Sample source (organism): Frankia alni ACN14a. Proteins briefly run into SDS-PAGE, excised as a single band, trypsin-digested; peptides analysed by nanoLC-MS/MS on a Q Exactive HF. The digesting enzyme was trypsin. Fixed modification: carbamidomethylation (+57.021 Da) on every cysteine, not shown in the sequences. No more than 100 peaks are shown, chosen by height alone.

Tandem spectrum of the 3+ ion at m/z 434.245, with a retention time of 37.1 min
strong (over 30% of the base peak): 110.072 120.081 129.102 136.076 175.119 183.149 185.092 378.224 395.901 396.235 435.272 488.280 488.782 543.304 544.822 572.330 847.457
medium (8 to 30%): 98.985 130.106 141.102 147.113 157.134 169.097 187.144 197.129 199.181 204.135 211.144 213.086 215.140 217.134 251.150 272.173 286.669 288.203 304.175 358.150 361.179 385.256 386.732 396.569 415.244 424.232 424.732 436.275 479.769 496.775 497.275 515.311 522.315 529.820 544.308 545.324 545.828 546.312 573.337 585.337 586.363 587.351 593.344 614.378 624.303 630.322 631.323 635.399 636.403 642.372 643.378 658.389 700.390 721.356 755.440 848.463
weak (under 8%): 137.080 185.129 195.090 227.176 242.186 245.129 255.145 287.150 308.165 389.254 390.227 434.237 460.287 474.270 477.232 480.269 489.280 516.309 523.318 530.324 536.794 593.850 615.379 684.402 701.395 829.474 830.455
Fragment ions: 175.12 -> y1 | 288.20 -> y2 | 572.33 -> y4 | 286.67 -> y4^2 | 700.39 -> y5 | 847.46 -> y6 | 424.23 -> y6^2 | 488.28 -> y7^2 | 544.82 -> y8^2 | 593.34 -> y9^2 | 395.90 -> y9^3 | 213.09 -> b2 | 479.77 -> y7-NH3^2 | 185.09 -> a2 | 389.25 -> internal LKF | 110.07 -> immonium H | 120.08 -> immonium F | 396.24 -> y9^3 isotope | 396.57 -> y9^3 2nd isotope | 424.73 -> y6^2 isotope | 480.27 -> y7-NH3^2 isotope | 488.78 -> y7^2 isotope | 489.28 -> y7^2 2nd isotope | 545.32 -> y8^2 isotope | 545.83 -> y8^2 2nd isotope | 573.34 -> y4 isotope | 593.85 -> y9^2 isotope | 701.40 -> y5 isotope | 848.46 -> y6 isotope
Possible identities: {"DPLKFQHFIR": "99%"}
Calculated monoisotopic mass: 1299.7088 Da
Order not shown by the fragments: H7-F8